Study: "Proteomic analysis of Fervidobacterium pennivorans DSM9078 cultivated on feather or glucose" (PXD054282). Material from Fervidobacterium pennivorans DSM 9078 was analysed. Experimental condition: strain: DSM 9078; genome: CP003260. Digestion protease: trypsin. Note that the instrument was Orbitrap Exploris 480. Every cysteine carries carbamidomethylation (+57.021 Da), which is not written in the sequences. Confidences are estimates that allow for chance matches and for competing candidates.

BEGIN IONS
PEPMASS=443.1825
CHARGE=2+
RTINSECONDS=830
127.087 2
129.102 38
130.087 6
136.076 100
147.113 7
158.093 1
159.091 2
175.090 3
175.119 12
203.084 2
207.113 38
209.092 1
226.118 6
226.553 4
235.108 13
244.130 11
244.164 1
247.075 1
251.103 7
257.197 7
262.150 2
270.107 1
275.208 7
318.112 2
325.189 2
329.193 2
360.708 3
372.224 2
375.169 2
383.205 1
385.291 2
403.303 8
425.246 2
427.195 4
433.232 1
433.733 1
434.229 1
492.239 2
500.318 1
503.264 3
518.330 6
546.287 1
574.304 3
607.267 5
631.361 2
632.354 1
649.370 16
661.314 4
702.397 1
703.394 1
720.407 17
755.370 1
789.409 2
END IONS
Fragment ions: 136.076 is imm. Y, 175.119 is y1, 251.103 is a2, 607.267 is y5, 492.239 is y4, 262.150 is y2, 158.093 is y1-17
Match: DYDTESR, highly likely
Modifications: none | Formula: C35H52N10O17 | Monoisotopic mass: 884.3512 Da | Bond coverage: 4 of 6 | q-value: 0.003 | Taxon: Fervidobacterium pennivorans